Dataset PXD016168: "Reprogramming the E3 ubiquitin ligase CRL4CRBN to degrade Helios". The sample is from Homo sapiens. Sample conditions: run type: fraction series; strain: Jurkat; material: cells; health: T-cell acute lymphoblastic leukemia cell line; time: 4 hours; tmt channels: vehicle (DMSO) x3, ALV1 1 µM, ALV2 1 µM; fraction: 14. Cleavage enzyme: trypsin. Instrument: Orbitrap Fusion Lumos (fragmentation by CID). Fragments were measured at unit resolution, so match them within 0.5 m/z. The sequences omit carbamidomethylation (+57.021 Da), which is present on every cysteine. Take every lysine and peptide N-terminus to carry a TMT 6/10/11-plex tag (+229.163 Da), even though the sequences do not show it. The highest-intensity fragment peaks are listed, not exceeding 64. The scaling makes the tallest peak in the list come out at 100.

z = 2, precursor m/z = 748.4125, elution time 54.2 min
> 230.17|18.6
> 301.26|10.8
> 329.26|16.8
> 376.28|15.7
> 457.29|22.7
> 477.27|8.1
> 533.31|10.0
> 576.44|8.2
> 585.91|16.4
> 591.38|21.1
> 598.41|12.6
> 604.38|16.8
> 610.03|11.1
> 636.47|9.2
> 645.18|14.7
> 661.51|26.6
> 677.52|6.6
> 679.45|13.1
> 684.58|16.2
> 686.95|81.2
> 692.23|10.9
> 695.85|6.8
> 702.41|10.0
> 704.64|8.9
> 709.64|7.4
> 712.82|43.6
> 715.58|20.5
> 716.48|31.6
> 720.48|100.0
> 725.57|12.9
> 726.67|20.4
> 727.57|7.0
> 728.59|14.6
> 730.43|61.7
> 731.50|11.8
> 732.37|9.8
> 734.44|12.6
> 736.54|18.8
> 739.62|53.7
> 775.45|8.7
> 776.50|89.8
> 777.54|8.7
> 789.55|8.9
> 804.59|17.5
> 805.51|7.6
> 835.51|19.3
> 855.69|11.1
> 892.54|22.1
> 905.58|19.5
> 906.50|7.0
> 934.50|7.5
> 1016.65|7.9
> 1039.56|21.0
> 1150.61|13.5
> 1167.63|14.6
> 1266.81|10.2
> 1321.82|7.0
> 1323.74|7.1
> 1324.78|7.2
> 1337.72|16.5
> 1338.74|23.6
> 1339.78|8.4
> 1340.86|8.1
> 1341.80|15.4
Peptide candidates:
#1 VQFGN[Deamidated]ENTK: 0.99
PTMs: deamidation on N5; Calculated mass: 1494.8084 Da; Bond coverage: 8 of 8; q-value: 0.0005; Taxon: Homo sapiens; Neutral mass: 1494.810 Da
Assigned peaks: a(1) at 301.26 | b(1) at 329.26 | y(1) at 376.28 | b(2) at 457.29 | y(2) at 477.27 | a(3) at 576.44 | y(3) at 591.38 | b(3) at 604.38 | b(4) at 661.51 | y(4) at 720.48 | p-H2O^2 at 739.62 | b(5) at 776.50 | b(5)+i at 777.54 | y(5) at 835.51 | y(6) at 892.54 | b(6) at 905.58 | b(6)+i at 906.50 | y(7) at 1039.56 | y(8)-NH3 at 1150.61 | y(8) at 1167.63